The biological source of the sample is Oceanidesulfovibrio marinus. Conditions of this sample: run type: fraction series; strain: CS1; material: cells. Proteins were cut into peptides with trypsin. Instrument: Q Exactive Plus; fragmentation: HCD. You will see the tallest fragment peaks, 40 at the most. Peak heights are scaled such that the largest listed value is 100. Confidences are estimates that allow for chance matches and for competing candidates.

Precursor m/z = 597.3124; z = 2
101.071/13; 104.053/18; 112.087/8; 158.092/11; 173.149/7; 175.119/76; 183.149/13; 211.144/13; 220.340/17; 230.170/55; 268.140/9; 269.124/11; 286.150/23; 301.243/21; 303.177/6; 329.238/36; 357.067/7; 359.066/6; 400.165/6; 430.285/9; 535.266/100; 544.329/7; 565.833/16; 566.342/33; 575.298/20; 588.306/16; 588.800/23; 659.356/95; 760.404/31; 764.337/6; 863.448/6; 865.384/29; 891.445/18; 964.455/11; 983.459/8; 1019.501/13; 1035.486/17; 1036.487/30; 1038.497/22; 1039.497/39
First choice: [TMT6plex]-VTNDTMQR (prob. 0.99)
Formula: C45[13C]4H85N14[15N]O17S
Monoisotopic mass: 1192.6073 Da
Matched intensity: 69%
Bonds covered: 7 of 7
Protein: Penicillin-binding protein activator LpoB (lpoB, A0A6P1ZD18)
Ions assigned: 175.119 -> y1 | 303.177 -> y2 | 535.266 -> y4 | 764.337 -> y6 | 865.384 -> y7 | 329.238 -> b1 | 430.285 -> b2 | 544.329 -> b3 | 659.356 -> b4 | 760.404 -> b5 | 891.445 -> b6 | 1019.501 -> b7 | 158.092 -> y1-17 | 286.150 -> y2-17 | 301.243 -> a1 | 863.448 -> a6 | 588.306 -> prec-18(2+) | 588.800 -> prec-17(2+) | 101.071 -> Q immonium | 104.053 -> M immonium | 112.087 -> R-17 immonium | 230.170 -> intact tag